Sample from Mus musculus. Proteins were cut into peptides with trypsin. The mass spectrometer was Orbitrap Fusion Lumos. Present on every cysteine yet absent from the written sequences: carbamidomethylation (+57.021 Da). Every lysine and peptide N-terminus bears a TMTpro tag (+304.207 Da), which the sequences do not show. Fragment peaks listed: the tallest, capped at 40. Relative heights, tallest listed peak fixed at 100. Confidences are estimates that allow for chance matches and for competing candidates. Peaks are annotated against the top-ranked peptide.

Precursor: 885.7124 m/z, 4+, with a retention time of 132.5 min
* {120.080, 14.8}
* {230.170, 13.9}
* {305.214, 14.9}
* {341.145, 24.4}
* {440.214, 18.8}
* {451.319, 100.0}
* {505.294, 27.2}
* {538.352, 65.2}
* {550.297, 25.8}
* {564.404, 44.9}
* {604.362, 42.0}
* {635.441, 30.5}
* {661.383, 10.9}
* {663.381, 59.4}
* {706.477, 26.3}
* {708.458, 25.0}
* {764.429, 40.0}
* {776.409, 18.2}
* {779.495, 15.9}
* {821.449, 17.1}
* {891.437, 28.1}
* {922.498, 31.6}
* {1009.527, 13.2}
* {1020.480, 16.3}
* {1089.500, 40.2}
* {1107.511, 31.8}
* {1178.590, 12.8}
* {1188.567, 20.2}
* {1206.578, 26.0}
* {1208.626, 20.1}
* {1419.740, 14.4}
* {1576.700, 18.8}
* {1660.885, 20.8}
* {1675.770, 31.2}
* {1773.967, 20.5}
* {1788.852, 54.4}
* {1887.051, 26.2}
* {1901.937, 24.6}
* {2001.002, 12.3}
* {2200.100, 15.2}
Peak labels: 451.319 [y(1) +K]; 564.404 [y(2) +L]; 635.441 [y(3) +A]; 706.477 [y(4) +A]; 505.294 [b(2) +EA]; 604.362 [b(3) +V]; 661.383 [b(4) +G]; 776.409 [b(5) +D]; 891.437 [b(6) +D]; 1020.480 [b(7) +E]; 1107.511 [b(8) +S]; 1206.578 [b(9) +V]; 1089.500 [b(8)-H2O]; 1188.567 [b(9)-H2O]; 1178.590 [a(9)]; 341.145 [internal PEN]; 440.214 [internal VPEN]; 120.080 [Imm-F]; 305.214 [whole tag]
Candidate sequences:
#1 EAVGDDESVPENVLNFDDLTADALAALK: 90%
Modified residues: only the fixed ones
Monoisotopic mass: 3538.8176 Da
Protein match: Serine--tRNA ligase, cytoplasmic (Sars1, P26638)